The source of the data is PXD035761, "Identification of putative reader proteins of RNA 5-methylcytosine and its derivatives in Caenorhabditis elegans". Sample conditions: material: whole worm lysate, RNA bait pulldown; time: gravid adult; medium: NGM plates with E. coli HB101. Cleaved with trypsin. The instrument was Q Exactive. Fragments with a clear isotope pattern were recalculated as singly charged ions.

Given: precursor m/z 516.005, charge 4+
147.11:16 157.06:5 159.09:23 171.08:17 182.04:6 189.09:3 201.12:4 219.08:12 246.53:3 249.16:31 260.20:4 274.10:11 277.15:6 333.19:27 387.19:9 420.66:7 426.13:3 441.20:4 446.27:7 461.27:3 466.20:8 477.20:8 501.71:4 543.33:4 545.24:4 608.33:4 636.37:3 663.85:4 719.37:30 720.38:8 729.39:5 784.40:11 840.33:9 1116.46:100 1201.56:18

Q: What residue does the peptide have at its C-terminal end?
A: Lysine, i.e. K.

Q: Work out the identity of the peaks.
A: y_1 at 147.11, y_2 at 333.19, y_3 at 446.27, y_6 at 719.37, y_13(2+) at 784.40, b_2 at 277.15, b_7(2+) at 466.20, b_8(2+) at 501.71, b_9 at 1116.46, a_2 at 249.16, internal-IS at 201.12, internal-SDA at 274.10, internal-ISDA at 387.19, immonium W at 159.09

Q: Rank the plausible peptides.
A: YLGC(cam)HYHANIISDALWK
Assignment confidence: 99%

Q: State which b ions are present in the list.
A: b2, b7, b8 and b9.